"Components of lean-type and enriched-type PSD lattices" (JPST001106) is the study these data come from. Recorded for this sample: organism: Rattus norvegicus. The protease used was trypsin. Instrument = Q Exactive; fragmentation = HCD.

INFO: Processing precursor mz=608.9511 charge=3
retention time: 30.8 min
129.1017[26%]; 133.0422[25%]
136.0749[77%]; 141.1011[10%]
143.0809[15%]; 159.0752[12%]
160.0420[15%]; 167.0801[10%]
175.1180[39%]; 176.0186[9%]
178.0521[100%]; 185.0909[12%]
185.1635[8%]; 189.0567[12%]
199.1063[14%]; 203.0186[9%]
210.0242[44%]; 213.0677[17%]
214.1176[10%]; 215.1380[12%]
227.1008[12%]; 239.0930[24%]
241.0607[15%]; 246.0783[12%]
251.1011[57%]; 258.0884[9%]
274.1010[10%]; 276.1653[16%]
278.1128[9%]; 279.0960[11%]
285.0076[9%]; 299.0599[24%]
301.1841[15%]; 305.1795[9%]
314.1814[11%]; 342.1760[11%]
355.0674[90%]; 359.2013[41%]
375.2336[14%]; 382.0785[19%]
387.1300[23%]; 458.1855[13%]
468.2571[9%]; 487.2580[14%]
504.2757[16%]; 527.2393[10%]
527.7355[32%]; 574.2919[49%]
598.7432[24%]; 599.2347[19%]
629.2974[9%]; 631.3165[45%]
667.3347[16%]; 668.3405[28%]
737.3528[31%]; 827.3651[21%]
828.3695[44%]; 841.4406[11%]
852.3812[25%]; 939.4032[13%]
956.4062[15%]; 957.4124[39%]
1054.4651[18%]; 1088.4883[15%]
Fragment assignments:
ion	m/z
immonium Y	136.0749
y1	175.1180
int(SAD)	274.1010
b3	314.1814
y3-NH3	342.1760
y3	359.2013
int(PSSAD)	458.1855
b5	468.2571
y4	487.2580
y5	574.2919
b6	631.3165
y6	737.3528
y7	852.3812
b11	1088.4883
Peptide call: KGQPGYPSSADYSQPSR (99%)
Mass error: -6.8 ppm | Intensity explained: 27% | Bond coverage: 9 of 16 | Precursor neutral mass: 1823.831 Da | Order taken from the database: K1-Q3, P4-G5, P7-A10, P15-S16